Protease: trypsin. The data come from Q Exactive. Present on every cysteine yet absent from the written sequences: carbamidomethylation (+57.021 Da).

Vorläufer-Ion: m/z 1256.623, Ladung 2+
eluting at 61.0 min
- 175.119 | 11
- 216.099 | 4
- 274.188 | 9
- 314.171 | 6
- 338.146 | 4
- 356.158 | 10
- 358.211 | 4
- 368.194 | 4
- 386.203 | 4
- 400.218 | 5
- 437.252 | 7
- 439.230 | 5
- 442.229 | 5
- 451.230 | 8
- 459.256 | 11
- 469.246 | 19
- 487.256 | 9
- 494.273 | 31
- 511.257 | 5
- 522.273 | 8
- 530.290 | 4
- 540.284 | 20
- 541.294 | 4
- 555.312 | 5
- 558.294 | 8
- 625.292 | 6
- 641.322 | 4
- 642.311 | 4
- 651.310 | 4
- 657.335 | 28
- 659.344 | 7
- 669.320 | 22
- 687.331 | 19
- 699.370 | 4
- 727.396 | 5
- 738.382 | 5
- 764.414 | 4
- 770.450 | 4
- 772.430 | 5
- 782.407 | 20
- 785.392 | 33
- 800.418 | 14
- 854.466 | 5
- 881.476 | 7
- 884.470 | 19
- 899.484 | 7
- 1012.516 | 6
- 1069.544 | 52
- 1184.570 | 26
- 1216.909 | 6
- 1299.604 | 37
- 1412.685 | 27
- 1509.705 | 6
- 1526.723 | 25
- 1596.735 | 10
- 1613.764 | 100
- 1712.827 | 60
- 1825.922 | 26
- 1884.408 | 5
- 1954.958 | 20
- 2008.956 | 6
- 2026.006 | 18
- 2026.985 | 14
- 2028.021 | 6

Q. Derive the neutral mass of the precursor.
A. The calculation (m/z − 1.00728) × 2 returns 2511.231 Da.

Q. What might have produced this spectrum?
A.
1) TGTGGLAELVSNLDDGQVQYGYVR [99%]

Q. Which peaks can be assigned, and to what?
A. y1 (175.12) | int(GTG) (216.10) | y2 (274.19) | int(LAE) (314.17) | b5-H2O (356.16) | y3 (437.25) | a6 (459.26) | b6-H2O (469.25) | b6 (487.26) | y4 (494.27) | b7-H2O (540.28) | b7 (558.29) | y5 (657.34) | b8-H2O (669.32) | b8 (687.33) | b9-H2O (782.41) | y6 (785.39) | b9 (800.42) | b10-H2O (881.48) | y7 (884.47) | b10 (899.48) | y8 (1012.52) | y9 (1069.54) | y10 (1184.57) | y11 (1299.60) | y12 (1412.69) | y13-NH3 (1509.71) | y13 (1526.72) | y14-NH3 (1596.74) | y14 (1613.76) | y15 (1712.83) | y16 (1825.92) | y17 (1954.96) | y18-NH3 (2008.96) | y18 (2026.01)

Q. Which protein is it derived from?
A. ADF-H domain-containing protein (FUG_LOCUS428783, A0A2H3G433, Gibberella zeae), residues 43 to 66.

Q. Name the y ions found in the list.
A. y1, y2, y3, y4, y5, y6, y7, y8, y9, y10, y11, y12, y13, y14, y15, y16, y17 and y18.

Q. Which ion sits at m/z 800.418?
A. The peak at m/z 800.418 is the ion b9, which here means the first 9 residues (TGTGGLAEL), charge 1+.